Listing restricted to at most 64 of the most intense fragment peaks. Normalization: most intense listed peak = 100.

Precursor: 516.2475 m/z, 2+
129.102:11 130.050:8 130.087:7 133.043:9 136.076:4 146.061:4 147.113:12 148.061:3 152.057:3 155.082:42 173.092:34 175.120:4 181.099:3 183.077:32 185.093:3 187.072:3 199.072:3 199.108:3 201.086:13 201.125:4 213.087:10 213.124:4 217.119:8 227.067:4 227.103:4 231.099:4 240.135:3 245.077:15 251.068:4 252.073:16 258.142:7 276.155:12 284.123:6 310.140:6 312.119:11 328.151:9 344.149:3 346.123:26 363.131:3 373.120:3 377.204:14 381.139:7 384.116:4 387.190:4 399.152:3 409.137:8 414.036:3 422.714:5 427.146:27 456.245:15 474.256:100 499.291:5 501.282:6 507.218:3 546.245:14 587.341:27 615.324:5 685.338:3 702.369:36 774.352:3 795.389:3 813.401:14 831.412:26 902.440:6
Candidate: EAEDLPTEK [confident]
Modified residues: none
Formula: C43H70N10O19
Calculated mass: 1030.4819 Da
Error: -1.4 ppm
Share of listed intensity explained: 65%
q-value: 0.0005
From protein: Copper-containing nitrite reductase (AO090012000170, Q2UDH5)
Cleavage: one end was not made by the enzyme
Order not fixed by the main ion series: none
Assignments: y(4)+ 474.26, y(6)+ 702.37, a(2)+ 173.09, b(2)-H2O+ 183.08, b(4)-H2O+ 427.15, y(5)+ 587.34, y(7)+ 831.41, int ED 245.08, y(4)-H2O+ 456.25, y(7)-H2O+ 813.40, y(3)+ 377.20, b(2)+ 201.09, y(1)+ 147.11, y(2)+ 276.16, b(3)-H2O+ 312.12, y(1)-H2O+ 129.10, int TE-H2O 213.09, int PTE 328.15, y(2)-H2O+ 258.14, y(1)-NH3+ 130.09, int PTE-H2O 310.14, y(8)+ 902.44, int ED-H2O 227.07, int TE 231.10, int PT-H2O 181.10, int PT 199.11, y(6)-NH3+ 685.34

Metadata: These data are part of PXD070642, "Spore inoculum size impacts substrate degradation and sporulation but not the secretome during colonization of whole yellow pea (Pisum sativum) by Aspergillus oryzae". Species listed for the study: Lathyrus oleraceus and Aspergillus oryzae RIB40. Sample details: material: aqueous extract of colonized pea; time: 7 days; medium: whole yellow pea (solid-state fermentation). Proteolysis was carried out with trypsin. Mass spectrometer used: Orbitrap Exploris 480.